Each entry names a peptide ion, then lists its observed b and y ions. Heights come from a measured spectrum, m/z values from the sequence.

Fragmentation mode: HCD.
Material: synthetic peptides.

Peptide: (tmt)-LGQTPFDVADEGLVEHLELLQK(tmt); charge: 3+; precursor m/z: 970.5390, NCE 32
<pre>
343.254	170 "b1"
376.276	460 "y1"
400.276	80 "b2"
504.334	619 "y2"
528.334	200 "b3"
555.348	500 "y7(2+)"
617.418	639 "y3"
619.869	200 "y8(2+)"
629.382	619 "b4"
669.403	150 "y9(2+)"
725.945	50 "y10(2+)"
726.435	40 "b5"
730.502	539 "y4"
754.456	210 "y11(2+)"
818.977	270 "y12(2+)"
859.545	999 "y5"
873.503	120 "b6"
876.491	60 "y13(2+)"
912.009	50 "y14(2+)"
961.543	220 "y15(2+)"
969.494	609 "b16(2+)"
972.629	739 "y6"
988.530	569 "b7"
1019.057	40 "y16(2+)"
1026.036	420 "b17(2+)"
1087.599	320 "b8"
1090.557	679 "b18(2+)"
1109.688	470 "y7"
1141.118	180 "y18(2+)"
1147.099	420 "b19(2+)"
1158.636	240 "b9"
1191.641	50 "y19(2+)"
1203.641	190 "b20(2+)"
1238.731	440 "y8"
1255.671	20 "y20(2+)"
1267.671	100 "b21(2+)"
1273.663	340 "b10"
1284.181	80 "y21(2+)"
1337.799	180 "y9"
1402.705	130 "b11"
1450.883	20 "y10"
1459.727	240 "b12"
1507.905	70 "y11"
1572.811	220 "b13"
1636.947	20 "y12"
1671.879	130 "b14"
1751.974	30 "y13"
1800.922	220 "b15"
1823.011	20 "y14"
</pre>

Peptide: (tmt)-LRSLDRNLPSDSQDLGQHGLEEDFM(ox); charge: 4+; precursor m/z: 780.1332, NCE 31
<pre>
166.053	893 "y1"
313.122	287 "y2"
343.254	21 "b1"
407.753	42 "b5(2+)"
428.149	21 "y3"
499.618	106 "b11(3+)"
528.628	21 "b12(3+)"
542.825	21 "b7(2+)"
571.314	32 "b13(3+)"
599.367	32 "b8(2+)"
609.657	181 "b14(3+)"
647.352	42 "b15(3+)"
666.359	32 "b16(3+)"
691.409	11 "b10(2+)"
709.045	53 "b17(3+)"
748.923	351 "b11(2+)"
754.731	138 "b18(3+)"
773.738	372 "b19(3+)"
811.433	170 "b20(3+)"
814.498	64 "b5"
854.447	223 "b21(3+)"
856.468	32 "b13(2+)"
897.461	170 "b22(3+)"
913.982	319 "b14(2+)"
935.804	999 "b23(3+)"
970.524	64 "b15(2+)"
984.826	117 "b24(3+)"
999.034	42 "b16(2+)"
1063.064	159 "b17(2+)"
1131.593	53 "b18(2+)"
</pre>

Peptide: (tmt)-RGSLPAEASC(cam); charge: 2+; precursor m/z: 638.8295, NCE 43
<pre>
179.048	999 "y1"
266.081	480 "y2"
337.118	20 "y3"
370.734	400 "b5(2+)"
386.271	110 "b1"
406.253	290 "b6(2+)"
443.293	20 "b2"
470.774	579 "b7(2+)"
506.293	90 "b8(2+)"
530.325	90 "b3"
549.809	10 "b9(2+)"
634.250	20 "y6"
643.409	170 "b4"
740.462	30 "b5"
811.499	110 "b6"
940.541	190 "b7"
1011.578	10 "b8"
</pre>

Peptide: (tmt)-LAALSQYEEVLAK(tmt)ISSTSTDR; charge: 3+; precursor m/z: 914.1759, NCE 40
<pre>
175.119	849 "y1"
290.146	40 "y2"
343.254	579 "b1"
391.194	40 "y3"
414.291	689 "b2"
478.226	80 "y4"
485.328	999 "b3"
579.273	60 "y5"
598.413	689 "b4"
612.343	60 "y9(2+)"
647.862	130 "y10(2+)"
666.305	100 "y6"
685.445	340 "b5"
704.404	130 "y11(2+)"
753.337	370 "y7"
753.938	120 "y12(2+)"
813.503	559 "b6"
818.459	120 "y13(2+)"
866.421	270 "y8"
882.981	50 "y14(2+)"
938.053	140 "b13(2+)"
964.512	80 "y15(2+)"
976.567	210 "b7"
994.595	30 "b14(2+)"
1028.542	40 "y16(2+)"
1072.058	90 "y17(2+)"
1105.609	230 "b8"
1128.600	60 "y18(2+)"
1164.118	50 "y19(2+)"
1199.637	90 "y20(2+)"
1223.679	140 "y9"
1234.652	350 "b9"
1283.704	100 "b20(2+)"
1294.716	330 "y10"
1333.720	160 "b10"
1407.800	190 "y11"
1446.804	70 "b11"
1506.869	60 "y12"
1517.841	40 "b12"
1635.911	40 "y13"
1764.954	30 "y14"
</pre>

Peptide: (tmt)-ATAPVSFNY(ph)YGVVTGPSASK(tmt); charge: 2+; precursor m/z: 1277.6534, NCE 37
<pre>
301.207	390 "b1"
376.276	380 "y1"
402.255	779 "b2"
463.308	380 "y2"
473.292	999 "b3"
534.345	170 "y3"
570.345	160 "b4"
621.377	40 "y4"
669.413	380 "b5"
718.430	380 "y5"
756.445	200 "b6"
775.451	629 "y6"
876.499	569 "y7"
903.514	90 "b7"
975.567	320 "y8"
1017.557	100 "b8"
1074.636	50 "y9"
1131.657	210 "y10"
1260.586	70 "b9"
1294.720	90 "y11"
1423.650	30 "b10"
1480.671	40 "b11"
1537.750	20 "y12"
1579.740	30 "b12"
1651.793	30 "y13"
1678.808	20 "b13"
1885.893	20 "y15"
</pre>

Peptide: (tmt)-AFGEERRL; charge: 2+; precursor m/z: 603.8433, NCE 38
<pre>
288.203	169 "y2"
301.207	169 "b1"
444.304	156 "y3"
448.276	78 "b2"
460.245	78 "b6(2+)"
505.297	39 "b3"
538.296	999 "b7(2+)"
573.347	91 "y4"
634.340	246 "b4"
759.411	26 "y6"
763.382	221 "b5"
906.479	26 "y7"
919.484	104 "b6"
</pre>

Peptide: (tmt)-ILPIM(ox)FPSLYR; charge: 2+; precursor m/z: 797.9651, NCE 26
<pre>
175.119	130 "y1"
338.182	10 "y2"
343.254	649 "b1"
456.338	999 "b2"
538.298	20 "y4"
553.391	10 "b3"
570.299	30 "y9(2+)"
626.842	120 "y10(2+)"
635.351	60 "y5"
666.475	60 "b4"
782.420	50 "y6"
813.511	80 "b5"
929.455	40 "y7"
960.579	110 "b6"
1042.539	20 "y8"
1139.592	689 "y9"
1144.664	20 "b8"
1252.676	340 "y10"
1257.748	30 "b9"
1420.811	50 "b10"
</pre>

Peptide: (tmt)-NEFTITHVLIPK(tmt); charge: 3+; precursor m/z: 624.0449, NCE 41
<pre>
344.213	30 "b1"
376.276	390 "y1"
473.256	110 "b2"
473.328	999 "y2"
536.785	100 "b7(2+)"
586.319	30 "b8(2+)"
586.413	90 "y3"
620.324	130 "b3"
699.497	60 "y4"
721.372	320 "b4"
798.565	30 "y5"
834.456	210 "b5"
935.504	350 "b6"
</pre>

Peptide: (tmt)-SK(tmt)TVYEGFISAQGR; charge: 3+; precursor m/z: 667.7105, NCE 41
<pre>
175.119	380 "y1"
232.140	120 "y2"
317.202	140 "b1"
337.734	130 "b2(2+)"
360.199	90 "y3"
388.258	509 "b3(2+)"
431.236	140 "y4"
437.792	500 "b4(2+)"
518.268	370 "y5"
519.323	280 "b5(2+)"
583.845	410 "b6(2+)"
612.355	999 "b7(2+)"
631.352	200 "y6"
674.460	50 "b2"
685.890	390 "b8(2+)"
742.432	80 "b9(2+)"
775.508	80 "b3"
778.421	90 "y7"
785.948	50 "b10(2+)"
821.466	30 "b11(2+)"
835.442	470 "y8"
842.965	30 "y13(2+)"
874.576	60 "b4"
914.006	60 "b13(2+)"
964.485	190 "y9"
1037.640	30 "b5"
1127.548	250 "y10"
1166.682	30 "b6"
1223.704	50 "b7"
1226.616	80 "y11"
1327.664	90 "y12"
1370.772	30 "b8"
</pre>

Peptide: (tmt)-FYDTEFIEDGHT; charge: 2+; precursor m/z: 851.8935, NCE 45
<pre>
257.124	180 "y2"
314.146	50 "y3"
377.239	649 "b1"
429.173	20 "y4"
540.302	250 "b2"
655.329	999 "b3"
756.377	330 "b4"
885.419	639 "b5"
1032.488	130 "b6"
1145.572	20 "b7"
</pre>

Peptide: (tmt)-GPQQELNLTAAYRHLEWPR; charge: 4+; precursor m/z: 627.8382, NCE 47
<pre>
175.119	300 "y1"
272.172	260 "y2"
287.192	999 "b1"
294.150	40 "y4(2+)"
384.244	120 "b2"
419.222	50 "y6(2+)"
458.251	280 "y3"
512.303	889 "b3"
578.804	10 "y8(2+)"
587.294	90 "y4"
614.323	50 "y9(2+)"
640.362	390 "b4"
641.354	130 "b15(3+)"
649.841	90 "y10(2+)"
684.367	10 "b16(3+)"
700.378	190 "y5"
756.907	40 "y12(2+)"
769.404	350 "b5"
813.929	50 "y13(2+)"
837.437	150 "y6"
870.471	20 "y14(2+)"
882.488	30 "b6"
996.531	40 "b7"
</pre>